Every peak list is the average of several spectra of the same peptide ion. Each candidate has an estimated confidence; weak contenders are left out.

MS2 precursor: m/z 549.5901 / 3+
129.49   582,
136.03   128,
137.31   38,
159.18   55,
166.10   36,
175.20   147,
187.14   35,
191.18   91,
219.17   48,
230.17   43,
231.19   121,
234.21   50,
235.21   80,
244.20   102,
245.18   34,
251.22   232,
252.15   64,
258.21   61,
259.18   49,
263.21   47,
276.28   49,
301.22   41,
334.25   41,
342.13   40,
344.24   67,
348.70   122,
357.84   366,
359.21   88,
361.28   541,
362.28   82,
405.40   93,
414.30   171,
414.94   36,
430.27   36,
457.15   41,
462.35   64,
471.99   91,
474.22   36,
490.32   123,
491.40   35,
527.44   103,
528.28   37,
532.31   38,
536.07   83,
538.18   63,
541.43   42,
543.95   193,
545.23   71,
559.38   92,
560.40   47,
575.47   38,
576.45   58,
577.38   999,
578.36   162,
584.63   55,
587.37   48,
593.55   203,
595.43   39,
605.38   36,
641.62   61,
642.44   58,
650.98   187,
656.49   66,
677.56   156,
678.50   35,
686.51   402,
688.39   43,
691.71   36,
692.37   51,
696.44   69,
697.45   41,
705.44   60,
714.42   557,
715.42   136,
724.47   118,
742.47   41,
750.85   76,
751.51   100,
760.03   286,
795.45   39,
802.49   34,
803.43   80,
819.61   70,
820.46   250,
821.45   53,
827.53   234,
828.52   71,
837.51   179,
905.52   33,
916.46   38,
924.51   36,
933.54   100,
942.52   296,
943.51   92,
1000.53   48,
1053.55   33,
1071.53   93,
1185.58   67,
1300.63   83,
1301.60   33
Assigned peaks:
159.18  imm W
175.20  y1
258.21  b2-H2O
276.28  b2
361.28  y2
362.28  y2 iso1
405.40  y6-H2O^2
414.30  y6^2
462.35  b4
471.99  y7^2
490.32  y3
491.40  y3 iso1
536.07  b9^2
543.95  precursor-H2O^3
559.38  y4-H2O or b5-NH3
576.45  b5
577.38  y4
578.36  y4 iso1
593.55  y9^2
650.98  y10^2
677.56  y11-H2O^2
686.51  y11^2
688.39  b6-NH3
696.44  y5-H2O
705.44  b6
714.42  y5
715.42  y5 iso1
760.03  y12^2
803.43  b7-NH3
820.46  b7
821.45  b7 iso1
827.53  y6
828.52  y6 iso1
916.46  b8-NH3
924.51  y7-H2O
933.54  b8
942.52  y7
943.51  y7 iso1
1071.53  y8
1185.58  y9
1300.63  y10
1301.60  y10 iso1
Sequence: KFADNEDLHSEWR 99%
Elemental formula: C72H103N21O24
Theoretical neutral mass: 1645.7485 Da
Backbone bonds with an ion: 12 of 12

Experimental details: The biological source of the sample is Zea mays. Dissociation method: HCD. Fragment tolerance: 0.5 m/z.